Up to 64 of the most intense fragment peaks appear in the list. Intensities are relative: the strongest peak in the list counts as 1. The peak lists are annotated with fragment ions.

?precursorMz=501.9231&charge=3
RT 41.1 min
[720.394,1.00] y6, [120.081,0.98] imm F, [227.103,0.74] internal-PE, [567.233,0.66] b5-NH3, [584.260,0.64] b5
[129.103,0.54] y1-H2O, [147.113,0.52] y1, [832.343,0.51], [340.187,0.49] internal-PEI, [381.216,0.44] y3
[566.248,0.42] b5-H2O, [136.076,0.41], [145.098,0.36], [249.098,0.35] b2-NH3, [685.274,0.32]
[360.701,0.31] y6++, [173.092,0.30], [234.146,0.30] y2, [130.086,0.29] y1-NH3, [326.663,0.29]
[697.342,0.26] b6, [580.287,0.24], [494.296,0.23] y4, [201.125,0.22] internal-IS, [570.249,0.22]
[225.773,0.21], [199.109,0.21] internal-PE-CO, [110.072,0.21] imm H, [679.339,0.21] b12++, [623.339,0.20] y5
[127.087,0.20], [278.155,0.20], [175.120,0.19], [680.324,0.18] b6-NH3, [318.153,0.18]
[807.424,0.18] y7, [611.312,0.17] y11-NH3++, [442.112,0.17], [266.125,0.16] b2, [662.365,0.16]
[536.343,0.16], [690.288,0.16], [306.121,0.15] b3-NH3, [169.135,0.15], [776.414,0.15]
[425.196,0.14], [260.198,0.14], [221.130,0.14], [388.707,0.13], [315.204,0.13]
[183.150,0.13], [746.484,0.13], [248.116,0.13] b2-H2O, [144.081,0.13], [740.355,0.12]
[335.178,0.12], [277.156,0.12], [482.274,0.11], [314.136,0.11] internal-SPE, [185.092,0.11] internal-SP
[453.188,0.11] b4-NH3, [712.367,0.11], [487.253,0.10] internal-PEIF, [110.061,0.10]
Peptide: QHGFNISPEIFSK, firm, 99%
Monoisotopic mass: 1502.7518 Da
Mass error: -2.9 ppm
Backbone bonds with an ion: 9 of 12

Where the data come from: The enzyme used for digestion was trypsin. Fragmentation technique: HCD.